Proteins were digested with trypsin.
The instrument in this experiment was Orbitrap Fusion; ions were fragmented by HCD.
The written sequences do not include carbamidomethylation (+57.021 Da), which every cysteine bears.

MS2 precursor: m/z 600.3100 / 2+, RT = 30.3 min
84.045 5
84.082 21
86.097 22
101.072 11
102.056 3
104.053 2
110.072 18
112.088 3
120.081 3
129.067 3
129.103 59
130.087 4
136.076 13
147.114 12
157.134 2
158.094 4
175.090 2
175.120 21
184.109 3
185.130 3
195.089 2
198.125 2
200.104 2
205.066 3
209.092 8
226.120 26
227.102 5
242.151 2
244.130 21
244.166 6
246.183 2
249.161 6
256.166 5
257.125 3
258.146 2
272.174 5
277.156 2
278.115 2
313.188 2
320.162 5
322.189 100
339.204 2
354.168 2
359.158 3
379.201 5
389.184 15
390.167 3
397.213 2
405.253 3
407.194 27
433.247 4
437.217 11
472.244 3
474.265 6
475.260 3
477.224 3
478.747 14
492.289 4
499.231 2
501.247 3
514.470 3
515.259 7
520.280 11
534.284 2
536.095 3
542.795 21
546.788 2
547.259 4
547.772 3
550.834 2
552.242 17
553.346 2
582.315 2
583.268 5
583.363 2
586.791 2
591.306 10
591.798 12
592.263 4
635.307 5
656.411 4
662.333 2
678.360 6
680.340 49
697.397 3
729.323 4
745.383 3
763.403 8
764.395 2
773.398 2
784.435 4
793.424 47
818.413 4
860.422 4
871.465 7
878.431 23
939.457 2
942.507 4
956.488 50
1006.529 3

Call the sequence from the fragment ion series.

The neutral mass calculated from the precursor m/z 600.3100 and charge 2+ is 1198.605 Da.

y series | from C-terminus | start H2O + H+ (19.018):
y1 175.120: +156.102 = R
y2 322.189: +147.069 = F
y3 437.217: +115.028 = D
y4 552.242: +115.025 = D
y5 680.340: +128.098 = K
y6 793.424: +113.084 = L/I
y7 956.488: +163.064 = Y
Mass difference, last y ion to MH+: 243.12 = possibly D + K, or R + S

b-ion ladder, read starting at the N-terminus, from a single proton (1.007):
b2 244.130: +243.123 = possibly D + K, or R + S
b3 407.194: +163.064 = Y
b4 520.280: +113.086 = L/I
b6 763.403: +243.123 = possibly D + K, or R + S
b7 878.431: +115.028 = D
How far from the last b ion to MH+ minus water? 303.17 = possibly F + R

Combined: {243.123}YLKDDFR. These steps give only the mass of each gap. L = Leu or Ile.

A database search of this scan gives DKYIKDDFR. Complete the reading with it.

- DK: calculated 243.122, observed 243.123
Its calculated mass is 1198.598 Da, and the precursor gives 1198.605.

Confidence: confident
Peak assignments: y1 (175.120), y2 (322.189), y3 (437.217), y4 (552.242), y5 (680.340), y6 (793.424), y6++ (397.213), y7 (956.488), y7++ (478.747), y8++ (542.795), b2 (244.130), b3 (407.194), b4 (520.280), b6 (763.403), b7 (878.431), y1-NH3 (158.094), y5-H2O (662.333), y7-NH3 (939.457), y8-NH3++ (534.284), b2-H2O (226.120), b2-NH3 (227.102), b3-H2O (389.184), b3-NH3 (390.167), b7-H2O (860.422), a3 (379.201), parent-H2O++ (591.306), parent-NH3++ (591.798), int. YI-CO (249.161), int. YI (277.156), int. KDD (359.158), int. KYI (405.253), int. IKDD (472.244), imm(K-NH3) (84.082), imm(L/I) (86.097), imm(R-NH3) (112.088), imm(F) (120.081), imm(Y) (136.076)